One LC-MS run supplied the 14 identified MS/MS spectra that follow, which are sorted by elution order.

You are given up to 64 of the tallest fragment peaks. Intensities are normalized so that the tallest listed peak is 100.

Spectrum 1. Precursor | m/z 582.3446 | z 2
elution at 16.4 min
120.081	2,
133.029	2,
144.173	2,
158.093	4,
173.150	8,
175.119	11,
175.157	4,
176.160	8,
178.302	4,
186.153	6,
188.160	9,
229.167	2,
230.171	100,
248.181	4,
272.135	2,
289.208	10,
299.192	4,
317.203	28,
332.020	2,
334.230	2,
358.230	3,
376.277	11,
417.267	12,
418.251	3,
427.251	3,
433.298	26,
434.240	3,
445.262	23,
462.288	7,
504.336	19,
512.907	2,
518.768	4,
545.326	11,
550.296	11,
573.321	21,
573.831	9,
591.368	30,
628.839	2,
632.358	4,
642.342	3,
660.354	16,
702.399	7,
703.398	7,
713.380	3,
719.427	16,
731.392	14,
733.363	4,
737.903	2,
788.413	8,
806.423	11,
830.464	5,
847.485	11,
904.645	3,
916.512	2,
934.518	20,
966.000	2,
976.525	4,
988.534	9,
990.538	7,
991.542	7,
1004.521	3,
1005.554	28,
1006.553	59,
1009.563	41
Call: [+229.1629]-SQQSAGK[+229.1629], probability 99%
Fragment annotation: 230.171 cleaved tag, 289.208 a1, 317.203 b1, 376.277 y1, 417.267 a2, 427.251 b2-H2O, 433.298 y2, 445.262 b2, 504.336 y3, 545.326 a3, 573.321 b3, 573.831 precursor-NH3^2, 591.368 y4, 632.358 a4, 642.342 b4-H2O, 660.354 b4, 702.399 y5-NH3, 703.398 a5, 713.380 b5-H2O, 719.427 y5, 731.392 b5, 788.413 b6, 830.464 y6-NH3, 847.485 y6

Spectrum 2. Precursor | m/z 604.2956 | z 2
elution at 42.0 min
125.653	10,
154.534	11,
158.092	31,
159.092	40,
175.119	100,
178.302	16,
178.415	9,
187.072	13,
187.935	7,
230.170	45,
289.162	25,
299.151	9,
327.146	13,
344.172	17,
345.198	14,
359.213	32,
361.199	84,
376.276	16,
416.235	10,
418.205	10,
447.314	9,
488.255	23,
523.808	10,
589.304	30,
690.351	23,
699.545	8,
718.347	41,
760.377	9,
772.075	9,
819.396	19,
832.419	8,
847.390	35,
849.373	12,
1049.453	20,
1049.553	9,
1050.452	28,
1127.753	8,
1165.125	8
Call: [+229.1629]-EETEEWR, probability 99%
Fragment annotation: 158.092 y1-NH3, 159.092 imm(W), 175.119 y1, 230.170 cleaved tag, 344.172 y2-NH3, 359.213 b1, 361.199 y2, 488.255 b2, 589.304 b3, 690.351 a4, 718.347 b4, 819.396 a5, 847.390 b5, 849.373 y6

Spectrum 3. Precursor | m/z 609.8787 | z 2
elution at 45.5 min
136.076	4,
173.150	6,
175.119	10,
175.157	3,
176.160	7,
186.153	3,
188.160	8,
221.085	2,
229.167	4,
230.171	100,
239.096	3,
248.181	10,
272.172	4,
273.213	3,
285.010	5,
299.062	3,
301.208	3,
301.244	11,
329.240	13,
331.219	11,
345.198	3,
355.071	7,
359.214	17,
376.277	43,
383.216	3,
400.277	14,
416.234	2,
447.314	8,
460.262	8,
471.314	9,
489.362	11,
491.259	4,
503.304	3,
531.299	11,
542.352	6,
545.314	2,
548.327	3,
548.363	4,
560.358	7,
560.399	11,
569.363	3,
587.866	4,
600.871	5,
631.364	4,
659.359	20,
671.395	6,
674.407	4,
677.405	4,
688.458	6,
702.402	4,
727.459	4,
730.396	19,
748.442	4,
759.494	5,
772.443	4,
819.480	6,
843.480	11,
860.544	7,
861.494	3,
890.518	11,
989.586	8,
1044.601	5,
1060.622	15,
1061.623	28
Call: [+229.1629]-VAAAETAK[+229.1629], probability 99%
Fragment annotation: 230.171 cleaved tag, 301.244 a1, 329.240 b1, 376.277 y1, 400.277 b2, 447.314 y2, 471.314 b3, 542.352 b4, 548.363 y3, 600.871 precursor-H2O^2, 671.395 b5, 677.405 y4, 748.442 y5, 772.443 b6, 819.480 y6, 843.480 b7, 890.518 y7
Probably co-isolated: [+229.1629]-ETAQALK[+229.1629] (2+, m/z 609.88): 460.262 b2, 489.362 y2, 531.299 b3, 560.399 y3, 659.359 b4, 688.458 y4, 730.396 b5, 759.494 y5, 860.544 y6

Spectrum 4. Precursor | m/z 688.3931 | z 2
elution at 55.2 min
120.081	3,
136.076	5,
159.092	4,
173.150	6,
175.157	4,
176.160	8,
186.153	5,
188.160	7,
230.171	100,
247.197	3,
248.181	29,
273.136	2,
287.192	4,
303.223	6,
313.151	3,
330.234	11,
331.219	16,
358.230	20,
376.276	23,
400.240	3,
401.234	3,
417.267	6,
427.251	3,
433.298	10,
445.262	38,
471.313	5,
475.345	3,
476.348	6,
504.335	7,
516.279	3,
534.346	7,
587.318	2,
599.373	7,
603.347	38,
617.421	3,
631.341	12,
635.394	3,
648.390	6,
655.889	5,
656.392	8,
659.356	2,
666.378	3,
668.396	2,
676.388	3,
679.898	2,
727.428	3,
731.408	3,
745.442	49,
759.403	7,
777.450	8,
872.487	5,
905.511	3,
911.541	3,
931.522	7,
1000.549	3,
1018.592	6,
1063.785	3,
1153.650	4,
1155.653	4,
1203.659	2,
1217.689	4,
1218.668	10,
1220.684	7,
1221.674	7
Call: [+229.1629]-TNWPNTGK[+229.1629], probability 99%
Fragment annotation: 159.092 imm(W), 230.171 cleaved tag, 303.223 a1, 313.151 int PNT, 331.219 b1, 376.276 y1, 417.267 a2, 427.251 b2-H2O, 433.298 y2, 445.262 b2, 534.346 y3, 603.347 a3, 631.341 b3, 648.390 y4, 727.428 y5-H2O, 745.442 y5, 931.522 y6

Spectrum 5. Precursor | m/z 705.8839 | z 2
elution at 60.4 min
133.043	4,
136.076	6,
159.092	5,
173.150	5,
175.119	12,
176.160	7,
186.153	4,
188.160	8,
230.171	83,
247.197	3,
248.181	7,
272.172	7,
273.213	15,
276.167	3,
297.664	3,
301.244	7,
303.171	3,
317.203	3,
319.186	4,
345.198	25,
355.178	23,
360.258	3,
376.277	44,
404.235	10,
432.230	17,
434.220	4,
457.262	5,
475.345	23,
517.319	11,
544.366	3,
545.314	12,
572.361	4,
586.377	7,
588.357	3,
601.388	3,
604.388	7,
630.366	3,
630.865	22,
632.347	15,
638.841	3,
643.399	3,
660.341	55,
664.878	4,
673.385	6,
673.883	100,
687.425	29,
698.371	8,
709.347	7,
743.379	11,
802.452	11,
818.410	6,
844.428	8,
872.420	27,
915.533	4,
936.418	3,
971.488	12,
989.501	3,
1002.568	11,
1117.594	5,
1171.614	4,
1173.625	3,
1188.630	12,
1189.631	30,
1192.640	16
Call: [+229.1629]-DSLDM[+15.9949]EVK[+229.1629], probability 99%
Fragment annotation: 230.171 cleaved tag, 317.203 a1, 345.198 b1, 376.277 y1, 404.235 a2, 432.230 b2, 475.345 y2, 517.319 a3, 545.314 b3, 586.377 y3-H2O, 604.388 y3, 632.347 a4, 660.341 b4, 673.883 precursor-CH4SO^2, 687.425 y4-CH4SO, 743.379 b5-CH4SO, 802.452 y5-CH4SO, 872.420 b6-CH4SO, 915.533 y6-CH4SO, 936.418 b6, 971.488 b7-CH4SO, 1002.568 y7-CH4SO

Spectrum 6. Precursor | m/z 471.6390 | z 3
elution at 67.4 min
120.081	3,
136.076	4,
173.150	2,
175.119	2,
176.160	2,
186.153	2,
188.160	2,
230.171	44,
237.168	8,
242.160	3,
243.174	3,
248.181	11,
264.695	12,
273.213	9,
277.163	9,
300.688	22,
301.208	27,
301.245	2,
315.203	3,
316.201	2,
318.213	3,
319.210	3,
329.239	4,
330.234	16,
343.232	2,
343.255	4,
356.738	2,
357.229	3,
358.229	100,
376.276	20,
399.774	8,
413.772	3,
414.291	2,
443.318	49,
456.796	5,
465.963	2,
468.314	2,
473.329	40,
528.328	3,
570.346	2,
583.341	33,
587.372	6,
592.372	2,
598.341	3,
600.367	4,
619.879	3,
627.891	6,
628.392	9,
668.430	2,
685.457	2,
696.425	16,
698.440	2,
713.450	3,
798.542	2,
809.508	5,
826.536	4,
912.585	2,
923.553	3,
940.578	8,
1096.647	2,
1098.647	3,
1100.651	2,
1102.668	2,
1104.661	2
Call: [+229.1629]-VRDLLNPK[+229.1629], probability 99%
Fragment annotation: 230.171 cleaved tag, 237.168 y2^2, 243.174 b2^2, 300.688 b3^2, 301.245 a1, 329.239 b1, 357.229 b4^2, 376.276 y1, 413.772 b5^2, 465.963 precursor-NH3^3, 468.314 b2-NH3, 473.329 y2, 570.346 y3-NH3, 583.341 b3-NH3, 587.372 y3, 600.367 b3, 685.457 a4, 696.425 b4-NH3, 713.450 b4, 798.542 a5, 809.508 b5-NH3, 826.536 b5, 912.585 a6, 923.553 b6-NH3, 940.578 b6

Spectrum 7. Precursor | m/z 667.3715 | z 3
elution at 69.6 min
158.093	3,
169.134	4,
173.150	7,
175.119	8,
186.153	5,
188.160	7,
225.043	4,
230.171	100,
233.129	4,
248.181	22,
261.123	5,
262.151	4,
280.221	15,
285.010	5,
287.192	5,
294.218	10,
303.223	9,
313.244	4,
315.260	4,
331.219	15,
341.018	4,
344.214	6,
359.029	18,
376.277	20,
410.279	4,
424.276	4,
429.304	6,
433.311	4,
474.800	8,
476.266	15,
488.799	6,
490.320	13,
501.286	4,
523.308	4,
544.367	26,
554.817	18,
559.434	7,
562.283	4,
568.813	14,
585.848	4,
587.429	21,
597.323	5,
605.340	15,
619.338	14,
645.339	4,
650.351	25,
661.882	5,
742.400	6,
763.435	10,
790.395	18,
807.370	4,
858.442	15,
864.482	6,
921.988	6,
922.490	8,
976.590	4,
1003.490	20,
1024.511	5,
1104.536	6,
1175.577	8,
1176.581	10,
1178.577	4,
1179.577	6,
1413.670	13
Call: [+229.1629]-K[+229.1629]PYEC[+57.0215]TLC[+57.0215]NK[+229.1629], probability 99%
Fragment annotation: 230.171 cleaved tag, 294.218 b1^2, 376.277 y1, 424.276 b3^2, 488.799 b4^2, 490.320 y2, 559.434 a1, 568.813 b5^2, 587.429 b1, 619.338 b6^2, 650.351 y3, 763.435 y4, 864.482 y5, 976.590 b4, 1024.511 y6, 1413.670 y9

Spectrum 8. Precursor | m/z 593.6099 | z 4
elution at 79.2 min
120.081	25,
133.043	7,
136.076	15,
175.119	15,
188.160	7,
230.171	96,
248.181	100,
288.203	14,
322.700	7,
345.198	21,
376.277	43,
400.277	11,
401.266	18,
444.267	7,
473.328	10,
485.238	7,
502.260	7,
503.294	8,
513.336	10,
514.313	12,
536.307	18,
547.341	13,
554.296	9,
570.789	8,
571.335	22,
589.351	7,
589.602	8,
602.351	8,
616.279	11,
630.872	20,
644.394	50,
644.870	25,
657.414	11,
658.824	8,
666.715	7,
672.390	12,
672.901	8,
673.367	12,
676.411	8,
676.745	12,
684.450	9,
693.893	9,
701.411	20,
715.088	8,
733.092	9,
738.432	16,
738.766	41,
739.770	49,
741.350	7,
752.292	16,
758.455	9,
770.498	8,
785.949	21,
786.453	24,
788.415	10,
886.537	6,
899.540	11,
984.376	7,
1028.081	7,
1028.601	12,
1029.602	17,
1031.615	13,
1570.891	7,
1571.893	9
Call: [+229.1629]-DVK[+229.1629]PENFLIGRPGNK[+229.1629], probability 99%
Fragment annotation: 120.081 imm(F), 230.171 cleaved tag, 322.700 y4^2, 345.198 b1, 376.277 y1, 401.266 b3^2, 444.267 b2, 514.313 b5^2, 547.341 y3, 571.335 b6^2, 589.351 precursor-NH3^4, 589.602 precursor-NH3^4 13C, 644.394 y4, 644.870 b7^2, 672.901 y10^2, 676.411 y14^3, 676.745 y14^3 13C, 701.411 b8^2, 785.949 y12^2, 786.453 y12^2 13C, 1570.891 y12, 1571.893 y12 13C

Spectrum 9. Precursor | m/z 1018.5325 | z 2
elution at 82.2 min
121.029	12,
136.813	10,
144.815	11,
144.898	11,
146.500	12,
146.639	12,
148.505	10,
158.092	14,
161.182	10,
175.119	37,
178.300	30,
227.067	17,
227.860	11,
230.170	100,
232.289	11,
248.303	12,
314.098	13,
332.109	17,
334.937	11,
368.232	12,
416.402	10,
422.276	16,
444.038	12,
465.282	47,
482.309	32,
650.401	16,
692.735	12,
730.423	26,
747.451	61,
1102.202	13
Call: [+42.0106]-SDSLDNEEK[+229.1629]PPAPPLR, probability 90%
Fragment annotation: 158.092 y1-NH3, 175.119 y1, 227.067 b2-H2O, 230.170 cleaved tag, 314.098 b3-H2O, 332.109 b3, 368.232 y3-NH3, 465.282 y4-NH3, 482.309 y4, 650.401 y6, 730.423 y7-NH3, 747.451 y7

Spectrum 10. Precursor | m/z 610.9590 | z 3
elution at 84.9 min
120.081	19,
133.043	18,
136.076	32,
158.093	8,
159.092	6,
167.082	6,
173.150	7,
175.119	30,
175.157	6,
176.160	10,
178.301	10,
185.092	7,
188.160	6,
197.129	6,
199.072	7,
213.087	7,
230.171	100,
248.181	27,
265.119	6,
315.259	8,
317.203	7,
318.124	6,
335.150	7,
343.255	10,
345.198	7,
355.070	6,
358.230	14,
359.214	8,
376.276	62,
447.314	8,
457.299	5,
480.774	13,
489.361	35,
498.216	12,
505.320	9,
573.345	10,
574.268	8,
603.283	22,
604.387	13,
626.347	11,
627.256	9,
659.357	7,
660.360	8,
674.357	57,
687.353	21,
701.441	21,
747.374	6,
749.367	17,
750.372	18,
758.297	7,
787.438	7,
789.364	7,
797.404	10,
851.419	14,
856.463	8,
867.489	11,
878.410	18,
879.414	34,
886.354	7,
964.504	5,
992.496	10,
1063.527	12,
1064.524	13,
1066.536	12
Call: [+229.1629]-LESDISAQMEYC[+57.0215]R, probability 99%
Fragment annotation: 133.043 imm(C(cam)), 136.076 imm(Y), 158.093 y1-NH3, 175.119 y1, 230.171 cleaved tag, 315.259 a1, 318.124 y2-NH3, 335.150 y2, 343.255 b1, 498.216 y3, 627.256 y4, 674.357 b4, 758.297 y5, 787.438 b5, 856.463 b6-H2O, 886.354 y6
Probably co-isolated: [+229.1629]-QFEDELHPDLK[+229.1629] (3+, m/z 610.34): 376.276 y1, 489.361 y2, 604.387 y3, 701.441 y4, 749.367 b4, 878.410 b5

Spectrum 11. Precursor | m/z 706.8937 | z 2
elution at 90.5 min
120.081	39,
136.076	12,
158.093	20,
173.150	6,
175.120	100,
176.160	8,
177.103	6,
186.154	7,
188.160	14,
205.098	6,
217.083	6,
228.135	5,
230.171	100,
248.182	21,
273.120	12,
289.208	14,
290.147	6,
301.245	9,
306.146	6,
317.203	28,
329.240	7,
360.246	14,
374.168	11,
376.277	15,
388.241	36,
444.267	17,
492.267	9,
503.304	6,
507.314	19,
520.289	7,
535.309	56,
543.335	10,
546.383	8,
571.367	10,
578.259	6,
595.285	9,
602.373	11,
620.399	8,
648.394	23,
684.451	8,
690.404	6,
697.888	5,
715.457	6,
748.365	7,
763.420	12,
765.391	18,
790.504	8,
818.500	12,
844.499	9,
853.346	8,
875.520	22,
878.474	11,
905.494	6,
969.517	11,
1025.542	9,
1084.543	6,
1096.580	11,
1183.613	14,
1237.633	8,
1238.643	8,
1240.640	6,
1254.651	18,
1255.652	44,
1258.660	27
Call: [+229.1629]-SAFIGIGFTDR, probability 99%
Fragment annotation: 120.081 imm(F), 158.093 y1-NH3, 175.120 y1, 177.103 int GF-CO, 205.098 int GF, 217.083 int TD, 228.135 int GIG, 230.171 cleaved tag, 273.120 y2-NH3, 289.208 a1, 290.147 y2, 306.146 int GFT, 317.203 b1, 360.246 a2, 374.168 y3-NH3, 388.241 b2, 507.314 a3, 535.309 b3, 578.259 y5-NH3, 595.285 y5, 620.399 a4, 648.394 b4, 697.888 precursor-H2O^2, 748.365 y7-NH3, 765.391 y7, 790.504 a6, 818.500 b6, 875.520 b7, 878.474 y8, 1025.542 y9, 1096.580 y10

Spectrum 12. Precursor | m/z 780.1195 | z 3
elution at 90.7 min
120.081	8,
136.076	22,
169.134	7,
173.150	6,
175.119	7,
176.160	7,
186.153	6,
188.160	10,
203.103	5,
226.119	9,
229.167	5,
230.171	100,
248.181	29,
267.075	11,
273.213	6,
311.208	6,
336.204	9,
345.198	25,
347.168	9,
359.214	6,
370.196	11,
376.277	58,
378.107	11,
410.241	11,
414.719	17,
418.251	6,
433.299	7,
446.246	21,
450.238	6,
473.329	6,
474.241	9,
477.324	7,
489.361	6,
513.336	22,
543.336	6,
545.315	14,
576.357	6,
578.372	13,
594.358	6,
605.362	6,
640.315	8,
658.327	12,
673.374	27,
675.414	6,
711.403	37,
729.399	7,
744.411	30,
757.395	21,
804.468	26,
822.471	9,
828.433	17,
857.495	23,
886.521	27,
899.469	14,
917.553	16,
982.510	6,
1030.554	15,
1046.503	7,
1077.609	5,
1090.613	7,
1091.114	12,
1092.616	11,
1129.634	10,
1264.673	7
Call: [+229.1629]-DTVQALPVRPDLPETTK[+229.1629], probability 99%
Fragment annotation: 230.171 cleaved tag, 345.198 b1, 376.277 y1, 410.241 int QALP, 418.251 a2, 446.246 b2, 477.324 y2, 545.315 b3, 578.372 y3, 605.362 b9^2, 673.374 b4, 711.403 b11^2, 744.411 b5, 804.468 y5, 857.495 b6, 917.553 y6, 1129.634 y8
Probably co-isolated: [+229.1629]-DEPSVAAM[+15.9949]VYPFTGDHK[+229.1629] (3+, m/z 780.07): 474.241 b2, 513.336 y2, 658.327 b4, 757.395 b5, 828.433 b6, 899.469 b7, 1030.554 y7, 1046.503 b8

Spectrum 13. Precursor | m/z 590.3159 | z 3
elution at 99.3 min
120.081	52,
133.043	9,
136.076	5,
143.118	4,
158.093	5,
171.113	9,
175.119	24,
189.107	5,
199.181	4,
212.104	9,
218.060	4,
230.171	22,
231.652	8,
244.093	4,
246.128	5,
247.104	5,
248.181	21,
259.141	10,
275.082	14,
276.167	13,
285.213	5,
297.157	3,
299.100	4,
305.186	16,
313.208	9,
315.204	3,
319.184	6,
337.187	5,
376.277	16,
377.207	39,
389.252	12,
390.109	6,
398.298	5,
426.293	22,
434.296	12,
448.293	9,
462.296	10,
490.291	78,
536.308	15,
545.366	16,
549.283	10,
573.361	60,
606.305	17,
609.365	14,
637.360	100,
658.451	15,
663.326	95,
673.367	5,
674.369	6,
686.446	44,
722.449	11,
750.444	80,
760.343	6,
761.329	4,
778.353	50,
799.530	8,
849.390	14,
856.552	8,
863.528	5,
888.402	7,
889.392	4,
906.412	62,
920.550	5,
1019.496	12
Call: [+229.1629]-M[+15.9949]LFLLGADGGC[+57.0215]ITR, probability 99%
Fragment annotation: 120.081 imm(F), 133.043 imm(C(cam)), 143.118 int LG-CO, 158.093 y1-NH3, 171.113 int LG, 175.119 y1, 218.060 int GC[+57.0215], 230.171 cleaved tag, 244.093 int GAD, 259.141 y2-NH3, 275.082 int GGC[+57.0215], 276.167 y2, 377.207 b1, 389.252 y3, 390.109 int DGGC[+57.0215], 426.293 b2-CH4SO, 462.296 a2, 490.291 b2, 549.283 y4, 573.361 b3-CH4SO, 606.305 y5, 609.365 a3, 637.360 b3, 663.326 y6, 686.446 b4-CH4SO, 722.449 a4, 750.444 b4, 760.343 y7-H2O, 761.329 y7-NH3, 778.353 y7, 799.530 b5-CH4SO, 849.390 y8, 856.552 b6-CH4SO, 863.528 b5, 888.402 y9-H2O, 889.392 y9-NH3, 906.412 y9, 920.550 b6, 1019.496 y10

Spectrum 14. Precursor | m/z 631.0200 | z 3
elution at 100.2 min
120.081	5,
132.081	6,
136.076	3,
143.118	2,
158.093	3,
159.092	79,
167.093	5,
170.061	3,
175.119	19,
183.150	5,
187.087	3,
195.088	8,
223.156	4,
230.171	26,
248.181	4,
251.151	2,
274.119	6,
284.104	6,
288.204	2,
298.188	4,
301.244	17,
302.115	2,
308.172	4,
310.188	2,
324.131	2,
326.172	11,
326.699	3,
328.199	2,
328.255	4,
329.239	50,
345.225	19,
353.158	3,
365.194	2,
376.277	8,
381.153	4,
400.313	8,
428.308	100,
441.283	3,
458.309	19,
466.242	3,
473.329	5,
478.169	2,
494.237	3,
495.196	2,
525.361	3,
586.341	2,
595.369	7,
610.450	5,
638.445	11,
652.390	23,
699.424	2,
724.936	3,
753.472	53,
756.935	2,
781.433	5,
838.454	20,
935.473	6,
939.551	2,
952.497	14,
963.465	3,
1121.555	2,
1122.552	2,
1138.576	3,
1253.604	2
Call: [+229.1629]-VVPLDWNGEGHIGLR, probability 99%
Fragment annotation: 158.093 y1-NH3, 159.092 imm(W), 167.093 int GH-CO, 175.119 y1, 195.088 int GH, 223.156 int HI-CO, 230.171 cleaved tag, 251.151 int HI, 274.119 int DW-CO, 288.204 y2, 298.188 y5^2, 301.244 a1, 302.115 int DW, 308.172 int GHI, 324.131 int EGH, 326.172 int PLD, 326.699 y6^2, 328.199 y3-NH3, 329.239 b1, 345.225 y3, 365.194 int GHIG, 381.153 int GEGH, 400.313 a2, 428.308 b2, 441.283 y4-NH3, 458.309 y4, 525.361 b3, 595.369 y5, 610.450 a4, 638.445 b4, 652.390 y6, 753.472 b5, 781.433 y7, 838.454 y8, 935.473 y9-NH3, 939.551 b6, 952.497 y9, 1121.555 y10-NH3, 1122.552 y10-NH3 13C, 1138.576 y10, 1253.604 y11

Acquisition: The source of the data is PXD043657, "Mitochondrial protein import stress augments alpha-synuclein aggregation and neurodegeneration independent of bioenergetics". Taxonomy: Mus musculus. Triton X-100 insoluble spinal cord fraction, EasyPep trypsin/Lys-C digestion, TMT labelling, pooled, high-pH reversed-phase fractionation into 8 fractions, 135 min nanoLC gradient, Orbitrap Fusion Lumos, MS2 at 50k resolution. The sample: material: spinal cord, Triton X-100 insoluble fraction; extract: 0.5% Triton X-100 insoluble fraction. For digestion, trypsin was used. Acquisition was done on Orbitrap Fusion Lumos.